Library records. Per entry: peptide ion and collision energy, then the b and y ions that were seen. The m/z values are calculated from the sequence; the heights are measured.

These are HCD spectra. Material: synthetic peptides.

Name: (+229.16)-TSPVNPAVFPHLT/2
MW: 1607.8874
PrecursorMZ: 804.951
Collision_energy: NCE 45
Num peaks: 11
233.150 20 y2
331.218 160 b1
370.208 80 y3
418.250 430 b2
467.261 40 y4
515.303 30 b3
614.371 320 b4
728.414 999 b5
825.467 80 b6
896.504 170 b7
995.572 50 b8

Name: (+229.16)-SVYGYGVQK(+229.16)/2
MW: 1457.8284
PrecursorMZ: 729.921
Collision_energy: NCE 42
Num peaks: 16
317.202 999 b1
376.276 490 y1
416.271 609 b2
504.334 380 y2
579.334 280 b3
603.403 90 y3
636.355 340 b4
660.424 280 y4
799.419 150 b5
823.488 80 y5
856.440 300 b6
880.509 200 y6
955.509 100 b7
1043.572 150 y7
1083.567 40 b8
1142.641 30 y8

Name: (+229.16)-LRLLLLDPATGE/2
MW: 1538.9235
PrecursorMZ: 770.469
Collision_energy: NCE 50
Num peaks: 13
148.060 973 y1
205.082 973 y2
306.130 128 y3
343.254 666 b1
476.349 230 b6++
499.355 692 b2
533.863 999 b7++
582.389 51 b8++
612.439 307 b3
725.523 615 b4
838.608 563 b5
951.692 179 b6
1066.719 563 b7

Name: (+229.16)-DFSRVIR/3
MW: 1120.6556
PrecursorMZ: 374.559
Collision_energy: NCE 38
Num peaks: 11
175.119 792 y1
272.190 34 y4++
288.203 379 y2
315.706 103 y5++
345.197 999 b1
368.203 758 b4++
387.271 482 y3
389.240 999 y6++
417.737 103 b5++
492.266 276 b2
579.298 138 b3

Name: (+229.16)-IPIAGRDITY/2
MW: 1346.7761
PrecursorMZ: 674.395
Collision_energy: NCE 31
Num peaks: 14
182.081 10 y1
283.129 20 y2
343.254 410 b1
419.279 10 b6++
476.793 60 b7++
503.272 10 y9++
533.335 10 b8++
553.391 30 b3
583.858 30 b9++
624.428 20 b4
724.362 10 y6
795.400 30 y7
908.484 20 y8
1005.536 999 y9

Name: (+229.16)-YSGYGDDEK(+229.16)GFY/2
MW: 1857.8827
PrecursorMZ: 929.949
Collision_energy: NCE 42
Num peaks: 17
182.081 20 y1
393.234 999 b1
480.266 629 b2
537.287 589 b3
700.350 260 b4
737.367 40 b9++
743.429 310 y4
757.372 130 b5
765.877 30 b10++
872.399 440 b6
987.426 689 b7
1102.525 20 y7
1116.468 160 b8
1159.547 90 y8
1322.610 20 y9
1379.632 30 y10
1466.664 40 y11

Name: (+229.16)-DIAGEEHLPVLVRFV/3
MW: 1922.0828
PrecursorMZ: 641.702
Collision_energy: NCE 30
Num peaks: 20
345.197 10 b1
415.268 50 y7++
471.810 10 y8++
491.246 999 b7++
520.324 10 y4
529.318 20 b3
540.340 10 y9++
547.788 320 b8++
586.340 10 b4
604.861 10 y10++
633.408 40 y5
645.848 20 b10++
702.390 10 b11++
715.382 70 b5
732.477 30 y6
829.529 779 y7
844.425 290 b6
942.614 60 y8
981.484 40 b7
1094.568 20 b8

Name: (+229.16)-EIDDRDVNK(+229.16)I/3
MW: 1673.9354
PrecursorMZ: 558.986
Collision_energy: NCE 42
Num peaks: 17
132.102 60 y1
359.213 500 b1
429.730 60 b5++
472.297 300 b2
487.243 170 b6++
487.303 380 y6++
489.360 200 y2
544.817 829 y7++
587.324 999 b3
593.799 50 b8++
602.330 70 y8++
603.403 330 y3
658.872 80 y9++
702.351 350 b4
702.471 150 y4
817.498 150 y5
1186.590 40 b8

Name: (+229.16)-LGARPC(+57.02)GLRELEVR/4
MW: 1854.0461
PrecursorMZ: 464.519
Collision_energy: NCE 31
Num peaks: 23
175.119 247 y1
274.187 649 y2
314.211 268 b4++
343.254 41 b1
400.276 113 b2
401.233 10 y6++
403.230 144 y3
404.240 155 b9+++
410.220 134 y10+++
442.752 21 b6++
447.254 113 b10+++
457.775 21 y7++
471.313 82 b3
484.948 93 b11+++
486.285 82 y8++
504.940 62 y13+++
516.314 113 y4
527.805 103 b8++
527.963 999 b12+++
560.985 185 b13+++
566.301 216 y9++
614.827 536 y10++
645.357 124 y5

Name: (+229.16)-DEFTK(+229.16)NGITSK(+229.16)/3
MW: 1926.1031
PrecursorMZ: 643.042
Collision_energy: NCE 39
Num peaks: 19
345.197 999 b1
376.276 619 y1
463.308 476 y2
474.240 571 b2
540.310 238 b5++
564.355 856 y3
597.332 380 b6++
603.385 238 y7++
621.308 285 b3
625.843 666 b7++
653.908 143 y8++
677.440 143 y4
682.385 190 b8++
722.356 143 b4
727.443 143 y9++
732.909 95 b9++
734.461 476 y5
791.964 285 y10++
848.504 285 y6

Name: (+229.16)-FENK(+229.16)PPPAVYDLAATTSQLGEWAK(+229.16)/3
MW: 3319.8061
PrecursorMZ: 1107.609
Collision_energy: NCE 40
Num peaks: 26
376.276 509 y1
377.239 100 b1
447.313 310 y2
489.295 270 b4++
506.281 100 b2
537.821 240 b5++
586.347 30 b6++
620.324 70 b3
633.392 300 y3
634.874 30 b7++
670.392 529 b8++
719.927 290 b9++
762.435 100 y4
801.458 130 b10++
819.456 450 y5
858.972 999 b11++
915.514 240 b12++
932.540 240 y6
951.032 110 b13++
977.582 500 b4
986.551 70 b14++
1074.635 70 b5
1147.631 90 y8
1248.679 100 y9
1349.726 70 y10
1420.763 50 y11

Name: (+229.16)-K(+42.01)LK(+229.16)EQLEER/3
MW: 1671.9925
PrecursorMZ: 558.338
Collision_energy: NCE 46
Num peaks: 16
175.119 999 y1
200.642 20 b1++
304.162 879 y2
400.276 649 b1
433.204 60 y3
435.812 230 b3++
500.334 390 b4++
513.360 260 b2
546.288 80 y4
564.363 310 b5++
580.827 20 y7++
620.905 20 b6++
637.369 50 y8++
674.347 150 y5
685.426 20 b7++
803.389 80 y6

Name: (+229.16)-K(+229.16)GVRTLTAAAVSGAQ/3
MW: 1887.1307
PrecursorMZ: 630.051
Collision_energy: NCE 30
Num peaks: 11
147.076 709 y1
218.114 230 y2
275.135 100 y3
362.167 150 y4
643.421 60 b8++
678.940 260 b9++
714.459 999 b10++
763.993 919 b11++
807.509 559 b12++
836.020 769 b13++
871.538 929 b14++